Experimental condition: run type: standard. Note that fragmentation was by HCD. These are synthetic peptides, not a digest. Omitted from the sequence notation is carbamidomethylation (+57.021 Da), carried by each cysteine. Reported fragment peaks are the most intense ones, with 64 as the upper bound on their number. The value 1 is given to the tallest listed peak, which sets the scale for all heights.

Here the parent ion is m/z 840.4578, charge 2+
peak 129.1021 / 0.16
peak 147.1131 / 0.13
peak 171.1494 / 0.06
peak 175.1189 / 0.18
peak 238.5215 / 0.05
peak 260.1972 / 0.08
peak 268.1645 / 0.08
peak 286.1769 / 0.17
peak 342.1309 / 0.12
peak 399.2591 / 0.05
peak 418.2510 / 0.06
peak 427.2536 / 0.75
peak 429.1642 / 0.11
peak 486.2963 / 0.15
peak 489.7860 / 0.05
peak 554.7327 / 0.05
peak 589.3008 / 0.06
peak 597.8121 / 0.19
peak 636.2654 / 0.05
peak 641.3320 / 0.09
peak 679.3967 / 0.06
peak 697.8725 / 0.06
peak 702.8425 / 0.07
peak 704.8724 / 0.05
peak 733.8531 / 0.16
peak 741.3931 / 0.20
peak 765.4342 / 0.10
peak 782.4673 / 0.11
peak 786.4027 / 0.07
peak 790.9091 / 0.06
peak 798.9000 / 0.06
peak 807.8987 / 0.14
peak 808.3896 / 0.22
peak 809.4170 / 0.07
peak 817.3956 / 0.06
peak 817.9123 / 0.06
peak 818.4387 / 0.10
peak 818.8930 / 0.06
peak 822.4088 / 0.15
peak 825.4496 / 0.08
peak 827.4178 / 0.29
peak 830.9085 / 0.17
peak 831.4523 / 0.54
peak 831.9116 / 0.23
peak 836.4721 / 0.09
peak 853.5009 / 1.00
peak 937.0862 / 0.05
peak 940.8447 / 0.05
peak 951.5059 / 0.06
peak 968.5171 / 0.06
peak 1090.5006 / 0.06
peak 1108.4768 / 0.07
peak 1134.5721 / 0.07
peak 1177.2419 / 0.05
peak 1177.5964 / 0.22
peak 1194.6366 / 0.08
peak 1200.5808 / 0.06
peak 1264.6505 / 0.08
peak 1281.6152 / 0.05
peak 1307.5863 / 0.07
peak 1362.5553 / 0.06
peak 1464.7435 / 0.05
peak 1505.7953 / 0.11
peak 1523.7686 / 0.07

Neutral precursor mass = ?
1678.901 Da, found by subtracting 1.00728 from the m/z and multiplying the difference by 2.

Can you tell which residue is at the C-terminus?
Arginine, written R.

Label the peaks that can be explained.
175.1189: y1, 782.4673: y7, 853.5009: y8, 427.2536: y8++, 968.5171: y9, 1194.6366: y11, 597.8121: y11++, 641.3320: y12++, 697.8725: y13++, 741.3931: y14++, 790.9091: y15++, 286.1769: b3, 399.2591: b4, 486.2963: b5, 827.4178: b8, 1505.7953: b15, 765.4342: y7-NH3, 836.4721: y8-NH3, 418.2510: y8-H2O++, 951.5059: y9-NH3, 1177.5964: y11-NH3, 589.3008: y11-NH3++, 1264.6505: y12-NH3, 1464.7435: y14-NH3, 268.1645: b3-H2O, 809.4170: b8-H2O, 171.1494: a2, 831.4523: precursor-H2O++, 342.1309: PED internal, 429.1642: SPED internal

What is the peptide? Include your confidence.
VVSLSPEDAPGPSLRR [confident]

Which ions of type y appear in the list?
y1, y7, y8, y9, y11, y12, y13, y14 and y15.

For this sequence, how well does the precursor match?
We calculate m/z 840.4574, so the error is +0.5 ppm.

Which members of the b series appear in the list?
b3, b4, b5, b8 and b15.